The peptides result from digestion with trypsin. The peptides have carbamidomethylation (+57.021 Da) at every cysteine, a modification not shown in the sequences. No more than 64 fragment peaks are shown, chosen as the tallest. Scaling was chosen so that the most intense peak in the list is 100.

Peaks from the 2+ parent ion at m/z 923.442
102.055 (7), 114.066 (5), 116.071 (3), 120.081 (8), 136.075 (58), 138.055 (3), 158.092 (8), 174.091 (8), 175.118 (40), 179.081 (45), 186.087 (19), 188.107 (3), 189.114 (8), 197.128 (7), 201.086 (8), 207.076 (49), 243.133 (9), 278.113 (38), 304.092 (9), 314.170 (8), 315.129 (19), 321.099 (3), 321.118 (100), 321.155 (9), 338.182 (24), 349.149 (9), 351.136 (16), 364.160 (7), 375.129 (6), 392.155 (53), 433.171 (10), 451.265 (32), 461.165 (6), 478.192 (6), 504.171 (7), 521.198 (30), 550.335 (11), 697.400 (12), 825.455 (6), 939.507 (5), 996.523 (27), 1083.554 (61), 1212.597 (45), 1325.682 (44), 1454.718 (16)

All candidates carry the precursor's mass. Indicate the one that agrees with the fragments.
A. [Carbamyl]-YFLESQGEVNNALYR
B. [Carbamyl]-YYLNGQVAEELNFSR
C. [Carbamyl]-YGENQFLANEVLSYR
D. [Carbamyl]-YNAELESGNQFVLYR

D

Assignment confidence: strong
Annotated peaks:
321.118: b2
1083.554: y9
136.075: Imm-Y
392.155: b3
207.076: b1
179.081: a1
1212.597: y10
1325.682: y11
175.118: y1
451.265: y3
521.198: b4
996.523: y8
338.182: y2
315.129: NAE internal
186.087: NA internal
1454.718: y12
697.400: y5
550.335: y4
243.133: EL internal
321.155: y2-NH3
304.092: b2-NH3
314.170: AEL internal
158.092: y1-NH3
120.081: Imm-F
201.086: AE internal
102.055: Imm-E
364.160: a3
504.171: b4-NH3
375.129: b3-NH3
825.455: y6
939.507: y7